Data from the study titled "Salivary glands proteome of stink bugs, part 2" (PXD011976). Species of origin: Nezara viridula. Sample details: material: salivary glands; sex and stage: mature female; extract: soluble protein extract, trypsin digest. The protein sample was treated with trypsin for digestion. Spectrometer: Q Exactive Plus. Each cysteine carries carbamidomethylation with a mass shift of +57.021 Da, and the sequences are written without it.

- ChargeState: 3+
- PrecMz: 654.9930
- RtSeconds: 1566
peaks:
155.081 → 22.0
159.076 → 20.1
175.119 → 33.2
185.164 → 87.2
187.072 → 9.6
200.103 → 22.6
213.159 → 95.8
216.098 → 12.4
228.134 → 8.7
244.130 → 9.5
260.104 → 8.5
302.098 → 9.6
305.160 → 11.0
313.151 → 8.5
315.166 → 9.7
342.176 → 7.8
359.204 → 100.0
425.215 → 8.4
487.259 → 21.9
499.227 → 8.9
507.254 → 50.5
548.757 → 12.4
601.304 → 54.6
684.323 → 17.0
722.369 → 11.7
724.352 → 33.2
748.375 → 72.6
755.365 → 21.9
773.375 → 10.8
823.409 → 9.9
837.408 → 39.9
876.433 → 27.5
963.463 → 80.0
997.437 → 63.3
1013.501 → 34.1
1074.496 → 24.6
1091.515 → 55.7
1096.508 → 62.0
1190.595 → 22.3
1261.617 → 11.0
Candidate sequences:
* GAASTAATAAVQSQFNQPSR (99%)
Mods: none
Monoisotopic mass: 1961.9555 Da
Bond coverage: 11 of 19
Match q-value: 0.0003
Source protein: Secretory carrier-associated membrane protein (NEZAVI_LOCUS7151, A0A9P0MK65)
Fragment ions: internal-AS at 159.08; y1 at 175.12; b3 at 200.10; internal-QS at 216.10; internal-VQ at 228.13; internal-TAA at 244.13; internal-QPS at 313.15; internal-VQS at 315.17; y3-NH3 at 342.18; y3 at 359.20; y4 at 487.26; y5 at 601.30; b9-H2O at 684.32; y6 at 748.38; b10-H2O at 755.37; b10 at 773.38; y7 at 876.43; y8 at 963.46; y9-NH3 at 1074.50; y9 at 1091.52; y10 at 1190.60; y11 at 1261.62